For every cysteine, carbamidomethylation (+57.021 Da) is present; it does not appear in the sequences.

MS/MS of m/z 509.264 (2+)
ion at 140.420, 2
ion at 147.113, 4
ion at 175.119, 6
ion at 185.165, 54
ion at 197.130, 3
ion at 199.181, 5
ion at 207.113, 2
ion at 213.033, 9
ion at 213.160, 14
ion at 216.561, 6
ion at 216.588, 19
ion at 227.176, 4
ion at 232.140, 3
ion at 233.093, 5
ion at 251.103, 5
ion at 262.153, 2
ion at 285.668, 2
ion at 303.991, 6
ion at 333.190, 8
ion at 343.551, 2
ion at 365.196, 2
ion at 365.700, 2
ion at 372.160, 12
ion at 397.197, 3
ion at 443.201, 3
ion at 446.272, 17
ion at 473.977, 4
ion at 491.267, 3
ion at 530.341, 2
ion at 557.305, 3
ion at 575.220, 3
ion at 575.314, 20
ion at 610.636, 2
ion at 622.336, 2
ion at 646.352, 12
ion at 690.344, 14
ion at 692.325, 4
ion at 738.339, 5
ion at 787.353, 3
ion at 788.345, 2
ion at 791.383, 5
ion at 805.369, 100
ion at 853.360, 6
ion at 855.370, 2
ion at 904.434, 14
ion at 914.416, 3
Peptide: LVDDELASR 99%
Modified residues: none; Elemental formula: C42H72N12O17; Intensity explained: 63%; Backbone bonds with an ion: 8 of 8; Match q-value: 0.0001; Neutral mass: 1016.513 Da; Residues the ladder does not order: none
Assigned peaks:
ion at 140.420, 2 = n/a
ion at 147.113, 4 = n/a
ion at 175.119, 6 = y1
ion at 185.165, 54 = a2
ion at 197.130, 3 = n/a
ion at 199.181, 5 = n/a
ion at 207.113, 2 = n/a
ion at 213.033, 9 = n/a
ion at 213.160, 14 = b2
ion at 216.561, 6 = n/a
ion at 216.588, 19 = n/a
ion at 227.176, 4 = n/a
ion at 232.140, 3 = n/a
ion at 233.093, 5 = n/a
ion at 251.103, 5 = n/a
ion at 262.153, 2 = y2
ion at 285.668, 2 = n/a
ion at 303.991, 6 = n/a
ion at 333.190, 8 = y3
ion at 343.551, 2 = n/a
ion at 365.196, 2 = n/a
ion at 365.700, 2 = n/a
ion at 372.160, 12 = n/a
ion at 397.197, 3 = n/a
ion at 443.201, 3 = n/a
ion at 446.272, 17 = y4
ion at 473.977, 4 = n/a
ion at 491.267, 3 = n/a
ion at 530.341, 2 = n/a
ion at 557.305, 3 = y5-H2O
ion at 575.220, 3 = n/a
ion at 575.314, 20 = y5
ion at 610.636, 2 = n/a
ion at 622.336, 2 = n/a
ion at 646.352, 12 = n/a
ion at 690.344, 14 = y6
ion at 692.325, 4 = n/a
ion at 738.339, 5 = n/a
ion at 787.353, 3 = y7-H2O
ion at 788.345, 2 = y7-NH3
ion at 791.383, 5 = n/a
ion at 805.369, 100 = y7
ion at 853.360, 6 = n/a
ion at 855.370, 2 = n/a
ion at 904.434, 14 = y8
ion at 914.416, 3 = n/a

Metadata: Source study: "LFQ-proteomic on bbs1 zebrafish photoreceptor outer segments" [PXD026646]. Material from Danio rerio was analysed. Recorded for this sample: material: photoreceptor outer segments (retina); genotype: bbs1 knockout; time: adult, 5 months; extract: sucrose gradient enriched outer segments. Proteolysis: trypsin. Data were collected with HCD fragmentation on Q Exactive HF.